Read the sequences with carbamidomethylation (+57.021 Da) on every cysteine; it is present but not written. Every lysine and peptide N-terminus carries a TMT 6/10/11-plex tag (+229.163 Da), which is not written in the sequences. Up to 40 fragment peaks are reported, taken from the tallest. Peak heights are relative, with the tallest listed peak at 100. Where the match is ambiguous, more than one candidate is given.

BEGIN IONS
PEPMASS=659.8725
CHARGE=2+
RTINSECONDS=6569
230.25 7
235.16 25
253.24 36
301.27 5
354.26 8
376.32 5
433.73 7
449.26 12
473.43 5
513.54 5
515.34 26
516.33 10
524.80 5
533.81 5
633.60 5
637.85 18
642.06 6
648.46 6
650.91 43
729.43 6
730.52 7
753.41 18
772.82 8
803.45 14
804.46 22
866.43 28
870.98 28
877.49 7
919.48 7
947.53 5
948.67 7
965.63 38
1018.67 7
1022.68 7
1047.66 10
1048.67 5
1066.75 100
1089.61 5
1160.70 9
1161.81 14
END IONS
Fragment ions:
- y2, 253.24
- y3, 354.26
- b5, 753.41
- b6, 866.43
- b7, 965.63
- b8, 1066.75
- y2-H2O, 235.16
- b7-H2O, 947.53
- prec-H2O(2+), 650.91
Suggested sequence: YFAAAIVTPH (confidence 99%)
Modified residues: only the fixed ones; Calculated monoisotopic mass: 1317.7284 Da; Mass error: +1.5 ppm; Bonds covered: 4 of 9; Protein: Eukaryotic translation initiation factor 2A (PAPYR_1097, A0ABQ8UXZ4); Protein positions: 464-473; Species: Paratrimastix pyriformis; Neutral mass: 1317.730 Da; Termini: one end was not made by the enzyme; Residues the ladder does not order: Y1-A5, P9-H10

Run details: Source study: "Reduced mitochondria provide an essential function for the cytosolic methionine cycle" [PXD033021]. Species: Paratrimastix pyriformis. Sample details: material: cells; tmt channels: differential centrifugation subcellular fractions (LOPIT). Cleaved with trypsin. Instrument and fragmentation method: Orbitrap Fusion, CID. Fragment masses are of low resolution, good to about 0.5 m/z.